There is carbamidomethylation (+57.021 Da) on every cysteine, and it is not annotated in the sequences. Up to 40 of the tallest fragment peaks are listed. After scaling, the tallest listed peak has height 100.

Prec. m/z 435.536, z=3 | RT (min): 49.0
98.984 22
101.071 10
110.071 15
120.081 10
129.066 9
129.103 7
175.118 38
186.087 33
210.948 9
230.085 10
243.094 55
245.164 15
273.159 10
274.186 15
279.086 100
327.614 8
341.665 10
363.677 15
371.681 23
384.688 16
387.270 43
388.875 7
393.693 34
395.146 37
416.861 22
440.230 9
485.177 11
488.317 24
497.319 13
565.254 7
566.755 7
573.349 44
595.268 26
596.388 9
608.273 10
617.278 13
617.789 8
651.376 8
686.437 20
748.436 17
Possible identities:
#1 AGGAFDPYTLVR with a calcium ion in place of two protons (+37.947 Da); the site is not settled: 90%
From protein: Synaptogyrin-1 (Syngr1, O55100)
Protein's organism: Mus musculus
Peak annotations:
98.984 22 unassigned
101.071 10 a2
110.071 15 unassigned
120.081 10 imm. F
129.066 9 b2
129.103 7 unassigned
175.118 38 y1
186.087 33 b3
210.948 9 unassigned
230.085 10 unassigned
243.094 55 unassigned
245.164 15 unassigned
273.159 10 unassigned
274.186 15 y2
279.086 100 unassigned
327.614 8 unassigned
341.665 10 unassigned
363.677 15 unassigned
371.681 23 unassigned
384.688 16 unassigned
387.270 43 y3
388.875 7 unassigned
393.693 34 unassigned
395.146 37 unassigned
416.861 22 unassigned
440.230 9 unassigned
485.177 11 unassigned
488.317 24 y4
497.319 13 unassigned
565.254 7 unassigned
566.755 7 unassigned
573.349 44 unassigned
595.268 26 unassigned
596.388 9 unassigned
608.273 10 y11-H2O++
617.278 13 y11++
617.789 8 unassigned
651.376 8 y5
686.437 20 unassigned
748.436 17 y6

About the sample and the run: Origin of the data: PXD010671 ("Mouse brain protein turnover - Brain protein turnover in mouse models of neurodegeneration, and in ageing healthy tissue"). Sample from Mus musculus. Experimental condition: medium: heavy lysine (13C6-lysine) diet. The peptides result from digestion with trypsin. Fragmentation by HCD; spectra measured on Q Exactive.